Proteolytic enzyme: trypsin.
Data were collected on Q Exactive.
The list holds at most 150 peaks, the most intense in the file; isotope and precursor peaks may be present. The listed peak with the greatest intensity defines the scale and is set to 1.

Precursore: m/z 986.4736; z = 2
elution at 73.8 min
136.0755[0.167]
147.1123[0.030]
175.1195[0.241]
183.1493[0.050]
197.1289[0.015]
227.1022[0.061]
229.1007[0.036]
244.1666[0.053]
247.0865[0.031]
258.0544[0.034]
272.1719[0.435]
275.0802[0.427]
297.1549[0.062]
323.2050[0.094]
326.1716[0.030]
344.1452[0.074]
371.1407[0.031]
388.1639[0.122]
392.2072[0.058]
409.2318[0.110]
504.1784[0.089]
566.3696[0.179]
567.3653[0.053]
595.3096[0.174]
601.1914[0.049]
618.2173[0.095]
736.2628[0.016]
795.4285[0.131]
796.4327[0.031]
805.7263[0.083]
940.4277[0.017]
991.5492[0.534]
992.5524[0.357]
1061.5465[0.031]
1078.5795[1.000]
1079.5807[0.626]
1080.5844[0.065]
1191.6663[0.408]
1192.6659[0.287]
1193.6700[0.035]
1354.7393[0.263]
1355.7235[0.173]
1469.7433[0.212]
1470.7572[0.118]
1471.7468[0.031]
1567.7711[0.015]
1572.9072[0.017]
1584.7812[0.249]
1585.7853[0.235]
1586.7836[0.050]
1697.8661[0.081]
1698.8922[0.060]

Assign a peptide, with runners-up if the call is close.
{"NC(cam)LDDYISPVSIWHPR": 0.99}

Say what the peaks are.
y9 (1078.5795), y9 isotope (1079.5807), y8 (991.5492), y2 (272.1719), b2 (275.0802), y10 (1191.6663), y8 isotope (992.5524), y10 isotope (1192.6659), y11 (1354.7393), y13 (1584.7812), y1 (175.1195), y13 isotope (1585.7853), y12 (1469.7433), y4 (595.3096), imm. Y (136.0755), y6 (795.4285), b3 (388.1639), y12 isotope (1470.7572), y3 (409.2318), b5 (618.2173), int(C(cam)LDD) (504.1784), y14 (1697.8661), int(LDD) (344.1452), y9 2nd isotope (1080.5844), y3-NH3 (392.2072), y13 2nd isotope (1586.7836), b5-NH3 (601.1914), y10 2nd isotope (1193.6700), b2-NH3 (258.0544), y6 isotope (796.4327), a2 (247.0865), y9-NH3 (1061.5465), b3-NH3 (371.1407), int(PV) (197.1289), y13-NH3 (1567.7711)

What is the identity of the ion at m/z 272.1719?
m/z 272.1719 is assigned as y2, that is, the last 2 residues (PR), charge 1+.